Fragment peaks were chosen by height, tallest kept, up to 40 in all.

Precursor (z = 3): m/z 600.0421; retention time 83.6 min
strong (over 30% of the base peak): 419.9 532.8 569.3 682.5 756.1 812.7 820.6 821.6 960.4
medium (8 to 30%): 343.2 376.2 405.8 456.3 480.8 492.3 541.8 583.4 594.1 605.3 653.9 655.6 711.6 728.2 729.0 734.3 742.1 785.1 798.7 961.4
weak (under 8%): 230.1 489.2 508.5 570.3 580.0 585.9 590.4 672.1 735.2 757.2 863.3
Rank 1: [TMT6plex]-LLILRPEELGFLR
Confidence in the match: confident
Molecular formula: C82[13C]4H145N20[15N]O20
Matched intensity: 60%
Cleavages seen: 10 of 12
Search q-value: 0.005
Specificity: one end was not made by the enzyme
Fragment assignments:
492.3	y4
605.3	y5
734.3	y6
863.3	y7
960.4	y8
480.8	y8++
672.1	y11++
728.2	y12++
343.2	b1
456.3	b2
569.3	b3
419.9	b5++
532.8	b7++
653.9	b9++
756.1	b11++
812.7	b12++
682.5	b10++ or b4
594.1	parent-H2O+++
570.3	b3 iso1
735.2	y6 iso1
961.4	y8 iso1

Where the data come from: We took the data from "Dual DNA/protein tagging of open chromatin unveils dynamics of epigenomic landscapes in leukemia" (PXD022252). The sample was sourced from Homo sapiens. Recorded for this sample: material: nuclear lysate; extract: streptavidin enrichment of biotin-tagged chromatin proteins. The protein sample was treated with trypsin for digestion. The fragmentation method was CID, and the measurements were made on LTQ Orbitrap. Fragment masses are of low resolution, good to about 0.5 m/z.